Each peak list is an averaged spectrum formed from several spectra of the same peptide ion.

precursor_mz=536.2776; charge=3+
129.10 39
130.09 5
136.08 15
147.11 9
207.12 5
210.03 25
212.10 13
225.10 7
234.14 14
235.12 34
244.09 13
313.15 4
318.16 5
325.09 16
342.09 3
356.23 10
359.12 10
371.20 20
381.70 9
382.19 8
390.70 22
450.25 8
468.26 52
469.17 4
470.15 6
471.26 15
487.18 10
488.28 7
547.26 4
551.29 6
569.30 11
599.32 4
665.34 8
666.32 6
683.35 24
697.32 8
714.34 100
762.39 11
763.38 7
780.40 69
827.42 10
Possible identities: {"KVQDQDLPNTPHSK": 0.99}
PTMs: none | Matched intensity: 88% | Backbone bonds with an ion: 11 of 13 | Protein match: Desmocollin-1 (DSC1, Q08554) | Location: 376-389 | Protein's organism: Homo sapiens | Order not shown by the fragments: K1-Q3
Fragment ions:
129.10	y1-H2O
130.09	y1-NH3
147.11	y1
207.12	PH-CO internal
212.10	PN internal
225.10	HS internal
234.14	y2
235.12	PH internal
244.09	QD internal
313.15	PNT internal
356.23	b3
359.12	DQD internal
371.20	y3
381.70	y7-H2O^2+
382.19	y7-NH3^2+
390.70	y7^2+
450.25	y4-H2O
468.26	y4
471.26	b4
487.18	QDQD internal
547.26	PNTPH internal
551.29	y5-H2O
569.30	y5
599.32	b5
665.34	y6-H2O
666.32	y6-NH3
683.35	y6
697.32	b6-NH3
714.34	b6
762.39	y7-H2O
763.38	y7-NH3
780.40	y7
827.42	b7

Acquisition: This sample is of Homo sapiens origin. Fragment ions were generated by HCD.